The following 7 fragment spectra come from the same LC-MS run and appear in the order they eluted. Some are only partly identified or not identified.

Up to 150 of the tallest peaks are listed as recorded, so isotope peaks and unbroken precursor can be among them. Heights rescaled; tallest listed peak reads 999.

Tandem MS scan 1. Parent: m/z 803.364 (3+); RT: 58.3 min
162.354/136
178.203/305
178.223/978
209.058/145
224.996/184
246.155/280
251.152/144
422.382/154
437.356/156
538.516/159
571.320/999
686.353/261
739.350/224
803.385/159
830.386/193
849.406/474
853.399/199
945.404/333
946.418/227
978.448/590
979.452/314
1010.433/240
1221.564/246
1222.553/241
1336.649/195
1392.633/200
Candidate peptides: {"K(gg)FYDANYDGK(gg)EYDPVEAR": "unlikely"}
Ions assigned: 571.320 y5, 978.448 y8, 849.406 y7, 979.452 y8 iso1, 246.155 y2, 686.353 y6, 739.350 b5, 1392.633 y11

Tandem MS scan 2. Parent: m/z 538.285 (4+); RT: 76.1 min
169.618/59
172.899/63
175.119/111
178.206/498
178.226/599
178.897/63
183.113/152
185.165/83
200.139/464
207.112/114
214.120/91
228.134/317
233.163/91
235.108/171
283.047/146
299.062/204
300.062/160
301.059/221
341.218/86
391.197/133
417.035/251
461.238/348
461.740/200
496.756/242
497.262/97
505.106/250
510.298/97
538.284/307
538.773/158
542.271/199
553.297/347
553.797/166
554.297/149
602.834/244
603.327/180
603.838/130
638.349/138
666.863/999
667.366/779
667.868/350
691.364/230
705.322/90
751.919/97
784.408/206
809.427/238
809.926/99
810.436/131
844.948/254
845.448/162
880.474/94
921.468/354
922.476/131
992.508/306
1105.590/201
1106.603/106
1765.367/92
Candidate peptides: {"NLYAAN(deam)GIGAVLAHK(gg)GYFR": "probable"}
Ions assigned: 666.863 y11^2, 667.366 y11^2 iso1, 200.139 a2, 921.468 y6, 667.868 y11^2 iso2, 461.238 y6^2, 553.297 y8^2, 228.134 b2, 538.284 precursor^4, 992.508 y7, 844.948 y15^2, 602.834 y9^2, 496.756 y7^2, 809.427 y14^2, 784.408 y5, 1105.590 y8, 461.740 y6^2 iso1, 542.271 y4, 235.108 internal YA, 553.797 y8^2 iso1, 845.448 y15^2 iso1, 554.297 y8^2 iso2, 638.349 y10^2, 391.197 b3, 922.476 y6 iso1, 207.112 internal YA-CO, 175.119 y1, 1106.603 y8 iso1, 809.926 y14^2 iso1, 497.262 y7^2 iso1, 751.919 y13^2, 880.474 y16^2, 705.322 b7, 341.218 internal IGAV

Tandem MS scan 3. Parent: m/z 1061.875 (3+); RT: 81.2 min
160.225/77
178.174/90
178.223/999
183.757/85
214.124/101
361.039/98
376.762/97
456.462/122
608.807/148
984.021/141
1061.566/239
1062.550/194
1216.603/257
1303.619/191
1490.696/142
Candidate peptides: {"LK(gg)LQGHQDQIFSLAWSPDGQQLATVC(cam)K with an M+1 precursor": "possible"}
Ions assigned: 1216.603 y11, 1303.619 y12, 608.807 y11^2, 984.021 b16^2

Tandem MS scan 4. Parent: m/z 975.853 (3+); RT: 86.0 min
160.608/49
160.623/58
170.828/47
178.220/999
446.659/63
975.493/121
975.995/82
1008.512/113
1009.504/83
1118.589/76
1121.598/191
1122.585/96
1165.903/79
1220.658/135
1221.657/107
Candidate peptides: {"QVTTAENLKDQTVYIVLDK(gg)AEYLR with an M+1 precursor": "possible"}
Ions assigned: 1121.598 y8, 1220.658 y9, 1008.512 y7, 1221.657 y9 iso1

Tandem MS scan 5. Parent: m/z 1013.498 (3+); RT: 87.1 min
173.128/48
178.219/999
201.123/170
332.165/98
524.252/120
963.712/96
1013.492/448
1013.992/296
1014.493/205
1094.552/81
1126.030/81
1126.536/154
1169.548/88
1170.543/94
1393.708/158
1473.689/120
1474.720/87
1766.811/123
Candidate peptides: {"TVMIAAISPSSLTYEDTYNTLK(gg)YADR with an M+1 precursor": "probable"}
Ions assigned: 201.123 b2, 1126.536 y18^2 iso1, 524.252 y4, 1473.689 y11, 332.165 b3, 1169.548 y19^2, 1094.552 y8, 1126.030 y18^2, 173.128 a2

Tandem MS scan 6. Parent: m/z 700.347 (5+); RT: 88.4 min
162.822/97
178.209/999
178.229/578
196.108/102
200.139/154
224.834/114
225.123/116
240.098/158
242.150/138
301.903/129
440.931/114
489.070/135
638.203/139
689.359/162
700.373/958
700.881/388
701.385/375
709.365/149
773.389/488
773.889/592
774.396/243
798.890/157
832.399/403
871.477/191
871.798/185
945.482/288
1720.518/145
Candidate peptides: {"EQPYHPPDIK(gg)PLYC(cam)VPASMTLLFQESGHK with an M+1 precursor": "possible"}
Ions assigned: 773.889 y14^2 iso1, 773.389 y14^2, 832.399 y7, 945.482 y8, 774.396 y14^2 iso2, 689.359 y12^2, 240.098 b2-H2O

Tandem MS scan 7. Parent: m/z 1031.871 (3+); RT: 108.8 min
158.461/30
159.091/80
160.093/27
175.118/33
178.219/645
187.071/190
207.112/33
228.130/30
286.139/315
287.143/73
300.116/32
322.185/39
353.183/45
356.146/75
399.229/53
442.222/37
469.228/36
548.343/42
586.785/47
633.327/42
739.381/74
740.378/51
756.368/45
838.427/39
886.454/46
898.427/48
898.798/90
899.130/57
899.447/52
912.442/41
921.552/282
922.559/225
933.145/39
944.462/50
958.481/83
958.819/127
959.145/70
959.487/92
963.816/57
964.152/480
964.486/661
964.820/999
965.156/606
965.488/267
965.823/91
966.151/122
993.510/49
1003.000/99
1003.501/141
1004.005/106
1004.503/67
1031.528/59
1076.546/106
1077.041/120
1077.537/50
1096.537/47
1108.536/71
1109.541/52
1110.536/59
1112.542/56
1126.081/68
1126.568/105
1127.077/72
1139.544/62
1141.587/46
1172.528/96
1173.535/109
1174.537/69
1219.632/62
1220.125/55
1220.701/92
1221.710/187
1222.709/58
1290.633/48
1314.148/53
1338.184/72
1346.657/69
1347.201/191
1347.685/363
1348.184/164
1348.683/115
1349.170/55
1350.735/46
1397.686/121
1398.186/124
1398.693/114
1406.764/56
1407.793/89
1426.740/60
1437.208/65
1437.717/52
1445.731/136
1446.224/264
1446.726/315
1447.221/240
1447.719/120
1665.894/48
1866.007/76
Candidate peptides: {"DAVLYFSESLVPTARK(gg)ALC(cam)DPLEEVR with an M+1 precursor": "possible"}
Ions assigned: 1347.685 y22^2, 286.139 b3, 187.071 b2, 1348.184 y22^2 iso1, 1348.683 y22^2 iso2, 287.143 b3 iso1, 1031.528 precursor^3, 1112.542 y9-H2O, 886.454 y14^2, 175.118 y1

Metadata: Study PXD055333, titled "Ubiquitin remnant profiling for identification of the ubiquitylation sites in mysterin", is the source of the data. The biological material was derived from Homo sapiens. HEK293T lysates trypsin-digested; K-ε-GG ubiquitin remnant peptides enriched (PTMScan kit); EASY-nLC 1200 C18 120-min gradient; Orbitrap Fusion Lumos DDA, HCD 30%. Experimental condition: strain: HEK293T; material: cells; genotype: mysterin RING finger mutant (H4014N) overexpression; extract: K-ε-GG ubiquitin remnant peptide enrichment. The protease used was trypsin. Instrument: Orbitrap Fusion Lumos, HCD.